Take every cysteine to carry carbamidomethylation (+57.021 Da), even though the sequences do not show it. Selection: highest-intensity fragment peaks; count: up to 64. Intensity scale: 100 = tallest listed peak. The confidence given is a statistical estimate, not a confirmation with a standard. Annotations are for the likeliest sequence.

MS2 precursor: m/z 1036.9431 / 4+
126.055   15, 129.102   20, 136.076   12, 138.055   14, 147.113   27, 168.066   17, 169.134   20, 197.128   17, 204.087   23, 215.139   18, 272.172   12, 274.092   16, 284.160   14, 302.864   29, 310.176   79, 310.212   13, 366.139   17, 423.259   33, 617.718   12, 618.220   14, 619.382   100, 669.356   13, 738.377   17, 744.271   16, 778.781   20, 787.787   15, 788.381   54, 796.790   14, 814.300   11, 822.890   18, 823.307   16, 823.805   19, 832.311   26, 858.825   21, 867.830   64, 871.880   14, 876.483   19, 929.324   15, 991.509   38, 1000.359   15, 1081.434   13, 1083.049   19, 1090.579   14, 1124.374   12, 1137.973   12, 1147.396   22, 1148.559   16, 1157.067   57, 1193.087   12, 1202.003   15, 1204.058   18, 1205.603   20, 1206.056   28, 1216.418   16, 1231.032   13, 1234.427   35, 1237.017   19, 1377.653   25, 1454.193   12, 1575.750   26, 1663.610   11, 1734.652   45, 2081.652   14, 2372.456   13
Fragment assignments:
mz,ion
129.102,y1-H2O
136.076,imm(Y)
147.113,y1
169.134,PV-CO internal
197.128,PV internal
284.160,PVS internal
310.176,y2
310.212,PVI internal
423.259,y3
617.718,b11++
618.220,b11++ 13C
619.382,y5
744.271,b14-H2O++
787.787,b15-H2O++
788.381,y14++
796.790,b15++
822.890,y15-H3PO4++
823.307,b16-H2O++
823.805,b16-H2O++ 13C
832.311,b16++
858.825,b17-H2O++
867.830,b17++
871.880,y15++
876.483,y7
929.324,b8
991.509,y8
1000.359,b9
1081.434,b22++
1090.579,y9
1137.973,b23++
1147.396,b10
1157.067,y22-H3PO4++
1202.003,b24++
1205.603,y10
1206.056,y22++
1216.418,b11-H2O
1234.427,b11
1377.653,y12
1575.750,y14
1663.610,b16
1734.652,b17
Proposed peptide: ICDGHGCEAM[Oxidation]SPSSSAAPVSSGLQS[Phospho]PTGDDVDEQPVIYK 0.99
Calculated monoisotopic mass: 4143.7385 Da; Precursor error: +1.2 ppm; Share of listed intensity explained: 74%; Cleavages seen: 20 of 38; From protein: Ankyrin-2 (ANK2, Q01484); Protein positions: 2771-2809; Taxon: Homo sapiens; Neutral mass: 4143.743 Da

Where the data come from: The sample was prepared from Homo sapiens. Sample details: material: brain tissue, entorhinal cortex; clinical group: Alzheimer's disease (Braak stage III-IV); extract: Fe(III)-IMAC phosphopeptide enrichment. Digested with trypsin. Recorded with HCD fragmentation (instrument: Q Exactive HF).